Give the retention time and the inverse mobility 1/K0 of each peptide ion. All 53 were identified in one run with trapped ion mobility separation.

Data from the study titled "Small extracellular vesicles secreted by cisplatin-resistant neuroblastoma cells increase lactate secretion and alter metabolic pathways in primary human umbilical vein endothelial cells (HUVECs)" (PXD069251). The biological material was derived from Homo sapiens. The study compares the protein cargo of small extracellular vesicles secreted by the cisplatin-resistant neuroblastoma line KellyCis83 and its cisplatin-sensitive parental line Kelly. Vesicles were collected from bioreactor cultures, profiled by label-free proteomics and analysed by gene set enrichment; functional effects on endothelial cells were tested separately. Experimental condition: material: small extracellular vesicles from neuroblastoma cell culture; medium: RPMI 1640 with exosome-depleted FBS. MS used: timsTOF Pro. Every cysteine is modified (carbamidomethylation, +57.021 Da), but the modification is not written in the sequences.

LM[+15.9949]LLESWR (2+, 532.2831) RT 37.4 min; 1/K0 = 0.871
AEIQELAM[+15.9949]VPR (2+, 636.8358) RT 29.3 min; 1/K0 = 0.945
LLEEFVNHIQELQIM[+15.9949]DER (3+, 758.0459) RT 45.5 min; 1/K0 = 0.906
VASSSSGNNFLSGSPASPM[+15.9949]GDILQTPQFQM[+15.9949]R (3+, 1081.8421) RT 41.5 min; 1/K0 = 1.047
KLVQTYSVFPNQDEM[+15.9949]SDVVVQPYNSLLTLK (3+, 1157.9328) RT 48.1 min; 1/K0 = 1.102
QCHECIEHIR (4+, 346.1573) RT 9.7 min; 1/K0 = 0.696
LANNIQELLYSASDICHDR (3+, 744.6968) RT 44.9 min; 1/K0 = 0.995
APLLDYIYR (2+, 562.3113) RT 40.2 min; 1/K0 = 0.891
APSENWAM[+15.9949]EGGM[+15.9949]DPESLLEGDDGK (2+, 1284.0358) RT 37.6 min; 1/K0 = 1.233
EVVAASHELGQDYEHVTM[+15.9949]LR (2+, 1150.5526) RT 28.6 min; 1/K0 = 1.347
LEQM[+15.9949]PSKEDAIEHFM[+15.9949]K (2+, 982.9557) RT 17.4 min; 1/K0 = 1.124
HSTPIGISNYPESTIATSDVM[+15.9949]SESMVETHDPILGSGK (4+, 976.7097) RT 39.7 min; 1/K0 = 1.102
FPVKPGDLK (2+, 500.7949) RT 19.6 min; 1/K0 = 0.866
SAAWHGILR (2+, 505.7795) RT 20.8 min; 1/K0 = 0.835
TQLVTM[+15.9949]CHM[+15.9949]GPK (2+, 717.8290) RT 10.3 min; 1/K0 = 0.994
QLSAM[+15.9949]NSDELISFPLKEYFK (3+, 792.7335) RT 48.0 min; 1/K0 = 1.028
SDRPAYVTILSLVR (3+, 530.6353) RT 45.3 min; 1/K0 = 0.834
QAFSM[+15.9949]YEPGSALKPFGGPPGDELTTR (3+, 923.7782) RT 38.2 min; 1/K0 = 0.988
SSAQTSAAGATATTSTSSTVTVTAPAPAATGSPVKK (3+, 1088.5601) RT 22.3 min; 1/K0 = 1.211
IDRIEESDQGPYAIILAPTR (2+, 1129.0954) RT 38.7 min; 1/K0 = 1.230
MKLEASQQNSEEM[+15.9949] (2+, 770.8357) RT 13.4 min; 1/K0 = 0.997
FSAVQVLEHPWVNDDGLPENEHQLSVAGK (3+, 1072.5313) RT 42.7 min; 1/K0 = 1.089
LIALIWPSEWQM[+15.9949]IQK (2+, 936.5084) RT 54.4 min; 1/K0 = 1.175
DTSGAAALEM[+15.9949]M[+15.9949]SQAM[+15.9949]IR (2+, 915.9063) RT 25.2 min; 1/K0 = 1.091
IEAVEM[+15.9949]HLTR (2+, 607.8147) RT 14.5 min; 1/K0 = 0.917
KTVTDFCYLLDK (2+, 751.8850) RT 33.5 min; 1/K0 = 1.030
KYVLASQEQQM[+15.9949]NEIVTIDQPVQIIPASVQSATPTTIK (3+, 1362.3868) RT 45.2 min; 1/K0 = 1.175
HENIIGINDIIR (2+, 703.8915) RT 35.2 min; 1/K0 = 0.979
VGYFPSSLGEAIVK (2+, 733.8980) RT 42.1 min; 1/K0 = 1.024
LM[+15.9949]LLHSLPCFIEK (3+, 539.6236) RT 41.7 min; 1/K0 = 0.831
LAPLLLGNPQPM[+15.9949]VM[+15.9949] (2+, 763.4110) RT 45.2 min; 1/K0 = 1.045
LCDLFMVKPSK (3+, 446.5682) RT 29.9 min; 1/K0 = 0.779
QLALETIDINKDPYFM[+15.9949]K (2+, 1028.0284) RT 39.0 min; 1/K0 = 1.218
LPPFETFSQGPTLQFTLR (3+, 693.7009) RT 52.2 min; 1/K0 = 0.938
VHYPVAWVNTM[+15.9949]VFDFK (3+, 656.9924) RT 45.7 min; 1/K0 = 0.851
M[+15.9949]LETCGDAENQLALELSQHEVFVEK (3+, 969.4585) RT 42.8 min; 1/K0 = 1.140
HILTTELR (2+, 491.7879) RT 16.4 min; 1/K0 = 0.858
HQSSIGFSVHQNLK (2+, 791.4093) RT 17.0 min; 1/K0 = 1.047
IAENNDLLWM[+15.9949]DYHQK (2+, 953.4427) RT 28.2 min; 1/K0 = 1.140
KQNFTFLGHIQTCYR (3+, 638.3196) RT 28.5 min; 1/K0 = 0.877
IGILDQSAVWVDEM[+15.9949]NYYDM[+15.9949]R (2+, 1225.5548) RT 47.5 min; 1/K0 = 1.285
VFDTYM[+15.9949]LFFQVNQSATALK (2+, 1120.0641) RT 53.0 min; 1/K0 = 1.240
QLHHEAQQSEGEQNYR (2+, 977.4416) RT 8.0 min; 1/K0 = 1.099
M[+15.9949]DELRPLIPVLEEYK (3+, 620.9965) RT 44.0 min; 1/K0 = 0.829
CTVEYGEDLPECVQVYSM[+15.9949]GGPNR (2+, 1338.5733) RT 36.7 min; 1/K0 = 1.264
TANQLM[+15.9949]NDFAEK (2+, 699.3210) RT 19.8 min; 1/K0 = 0.950
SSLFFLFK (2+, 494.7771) RT 50.6 min; 1/K0 = 0.832
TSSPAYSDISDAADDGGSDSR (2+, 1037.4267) RT 22.6 min; 1/K0 = 1.147
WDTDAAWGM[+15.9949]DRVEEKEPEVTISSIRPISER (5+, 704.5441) RT 35.8 min; 1/K0 = 0.985
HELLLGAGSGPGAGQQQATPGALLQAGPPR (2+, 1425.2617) RT 36.8 min; 1/K0 = 1.345
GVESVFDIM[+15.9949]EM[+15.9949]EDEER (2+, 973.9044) RT 35.5 min; 1/K0 = 1.106
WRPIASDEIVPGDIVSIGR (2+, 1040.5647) RT 43.1 min; 1/K0 = 1.213
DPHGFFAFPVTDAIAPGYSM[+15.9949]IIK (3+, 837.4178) RT 53.7 min; 1/K0 = 0.968